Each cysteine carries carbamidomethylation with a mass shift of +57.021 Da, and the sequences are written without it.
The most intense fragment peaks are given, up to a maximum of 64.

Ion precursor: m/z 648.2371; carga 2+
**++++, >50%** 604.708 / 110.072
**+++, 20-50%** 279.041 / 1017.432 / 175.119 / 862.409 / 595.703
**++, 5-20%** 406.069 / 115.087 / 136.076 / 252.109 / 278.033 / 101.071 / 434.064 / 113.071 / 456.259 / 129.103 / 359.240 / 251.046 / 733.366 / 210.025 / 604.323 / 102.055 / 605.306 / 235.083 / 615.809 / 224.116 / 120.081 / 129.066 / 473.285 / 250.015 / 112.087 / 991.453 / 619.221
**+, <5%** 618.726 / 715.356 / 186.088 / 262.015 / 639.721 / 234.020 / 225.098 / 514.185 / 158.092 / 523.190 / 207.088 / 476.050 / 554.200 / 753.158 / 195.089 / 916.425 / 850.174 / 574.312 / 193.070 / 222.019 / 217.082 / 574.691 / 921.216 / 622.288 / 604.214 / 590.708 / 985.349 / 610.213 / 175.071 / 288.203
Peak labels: immonium H at 110.072 | y1 at 175.119 | y7 at 862.409 | a3 at 406.069 | b2 at 252.109 | b3 at 434.064 | y4-NH3 at 456.259 | y3 at 359.240 | y6 at 733.366 | y5 at 604.323 | immonium E at 102.055 | b2-NH3 at 235.083 | a2 at 224.116 | y4 at 473.285 | immonium R-NH3 at 112.087 | y6-H2O at 715.356 | prec-NH3++ at 639.721 | y1-NH3 at 158.092 | y2 at 288.203
First choice: NHEEEMNALR with an iron(III) ion in place of three protons (+52.911 Da) (unlocalised)
ID confidence: 90%

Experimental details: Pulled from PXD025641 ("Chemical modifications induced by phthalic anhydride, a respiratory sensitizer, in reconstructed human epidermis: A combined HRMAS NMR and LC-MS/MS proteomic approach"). Sample organism: Homo sapiens. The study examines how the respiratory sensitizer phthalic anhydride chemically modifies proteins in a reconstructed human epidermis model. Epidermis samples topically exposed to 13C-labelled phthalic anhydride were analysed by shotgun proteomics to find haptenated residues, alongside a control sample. The enzyme used for digestion was trypsin. Spectra from Q Exactive HF.